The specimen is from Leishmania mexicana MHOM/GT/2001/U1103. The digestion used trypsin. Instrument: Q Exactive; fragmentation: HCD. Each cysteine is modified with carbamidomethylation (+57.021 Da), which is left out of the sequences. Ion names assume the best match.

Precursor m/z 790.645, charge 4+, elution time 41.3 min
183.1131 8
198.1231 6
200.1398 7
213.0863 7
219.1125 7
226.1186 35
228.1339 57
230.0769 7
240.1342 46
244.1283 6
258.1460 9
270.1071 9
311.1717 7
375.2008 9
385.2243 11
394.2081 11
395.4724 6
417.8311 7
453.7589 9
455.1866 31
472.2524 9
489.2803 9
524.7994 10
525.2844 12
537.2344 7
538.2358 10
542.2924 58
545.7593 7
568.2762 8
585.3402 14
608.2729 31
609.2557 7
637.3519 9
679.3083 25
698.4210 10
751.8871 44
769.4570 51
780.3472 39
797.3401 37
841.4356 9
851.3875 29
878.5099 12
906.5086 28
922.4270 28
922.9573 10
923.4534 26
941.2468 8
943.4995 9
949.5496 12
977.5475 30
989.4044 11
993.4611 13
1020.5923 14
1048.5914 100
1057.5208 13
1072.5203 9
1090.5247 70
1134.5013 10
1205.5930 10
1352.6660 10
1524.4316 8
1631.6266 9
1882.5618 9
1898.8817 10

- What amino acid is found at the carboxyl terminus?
  Residue: lysine (K).

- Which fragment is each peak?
  198.1231  int PQ-CO
200.1398  int IN-CO
213.0863  int DP
226.1186  int PQ
228.1339  int IN
230.0769  int ND
240.1342  int AAP
244.1283  int AAT
258.1460  y2-H2O
270.1071  int DPG
311.1717  int APAA
385.2243  b3
394.2081  int PGAPA
453.7589  b8^2
455.1866  int PQND
472.2524  b4
489.2803  b9^2
524.7994  b10^2
537.2344  y4
545.7593  y11^2
568.2762  int PQNDI
585.3402  b5
608.2729  y5
637.3519  b12^2
679.3083  y6
698.4210  b6
751.8871  b14^2
769.4570  b7
780.3472  y7
851.3875  y8
906.5086  b8
922.4270  y9
922.9573  b17^2
977.5475  b9
993.4611  y10
1020.5923  a10
1048.5914  b10
1072.5203  y11-H2O
1090.5247  y11

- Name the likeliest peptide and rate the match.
  RVESLLAHAAPQNDINDPGAPAAATAATCEK, 99%

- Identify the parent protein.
  Uncharacterized protein (LMXM_09_0760, E9AMS7), residues 1654 to 1684.

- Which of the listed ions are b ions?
  b3, b4, b5, b6, b7, b8, b9, b10, b12, b14 and b17.